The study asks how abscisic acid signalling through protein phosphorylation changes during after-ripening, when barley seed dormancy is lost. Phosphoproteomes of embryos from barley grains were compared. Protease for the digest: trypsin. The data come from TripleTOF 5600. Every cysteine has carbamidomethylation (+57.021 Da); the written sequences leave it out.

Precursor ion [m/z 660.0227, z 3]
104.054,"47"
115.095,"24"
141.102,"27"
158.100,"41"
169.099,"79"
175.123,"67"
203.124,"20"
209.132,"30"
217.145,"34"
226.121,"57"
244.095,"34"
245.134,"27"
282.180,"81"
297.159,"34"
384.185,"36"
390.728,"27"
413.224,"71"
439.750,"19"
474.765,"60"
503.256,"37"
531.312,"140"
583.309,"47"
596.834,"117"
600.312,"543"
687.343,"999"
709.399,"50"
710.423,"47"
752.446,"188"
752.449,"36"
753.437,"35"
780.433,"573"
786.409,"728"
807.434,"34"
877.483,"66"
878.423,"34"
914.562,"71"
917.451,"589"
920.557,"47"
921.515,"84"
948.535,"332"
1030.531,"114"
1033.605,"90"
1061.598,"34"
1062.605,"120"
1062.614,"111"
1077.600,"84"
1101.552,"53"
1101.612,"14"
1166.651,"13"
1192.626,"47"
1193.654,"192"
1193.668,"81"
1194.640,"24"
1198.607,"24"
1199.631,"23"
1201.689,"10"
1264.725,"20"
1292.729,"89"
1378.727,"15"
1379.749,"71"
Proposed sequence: GDRLPLGAPALMVSPQAER, probability 0.99
Formula: C85H144N26O26S
Calculated monoisotopic mass: 1977.0466 Da
Mass error: -0.2 ppm
Bond coverage: 9 of 18
Measured neutral mass: 1977.046 Da
Order not shown by the fragments: G1-G7, Q16-R19
Interpreted peaks:
104.054,"47" imm(M)
115.095,"24" ?
141.102,"27" AP-CO internal
158.100,"41" ?
169.099,"79" AP internal
175.123,"67" ?
203.124,"20" ?
209.132,"30" ?
217.145,"34" ?
226.121,"57" ?
244.095,"34" ?
245.134,"27" LM internal
282.180,"81" PAL internal
297.159,"34" ?
384.185,"36" SPQA internal
390.728,"27" b8^2
413.224,"71" PALM internal
439.750,"19" ?
474.765,"60" b10^2
503.256,"37" y4
531.312,"140" b11^2
583.309,"47" ?
596.834,"117" b12^2
600.312,"543" y5
687.343,"999" y6
709.399,"50" b7
710.423,"47" ?
752.446,"188" ?
752.449,"36" ?
753.437,"35" ?
780.433,"573" b8
786.409,"728" y7
807.434,"34" ?
877.483,"66" b9
878.423,"34" ?
914.562,"71" ?
917.451,"589" y8
920.557,"47" ?
921.515,"84" ?
948.535,"332" b10
1030.531,"114" y9
1033.605,"90" ?
1061.598,"34" b11
1062.605,"120" ?
1062.614,"111" ?
1077.600,"84" ?
1101.552,"53" y10
1101.612,"14" ?
1166.651,"13" ?
1192.626,"47" ?
1193.654,"192" ?
1193.668,"81" ?
1194.640,"24" ?
1198.607,"24" y11
1199.631,"23" ?
1201.689,"10" ?
1264.725,"20" ?
1292.729,"89" ?
1378.727,"15" b14
1379.749,"71" ?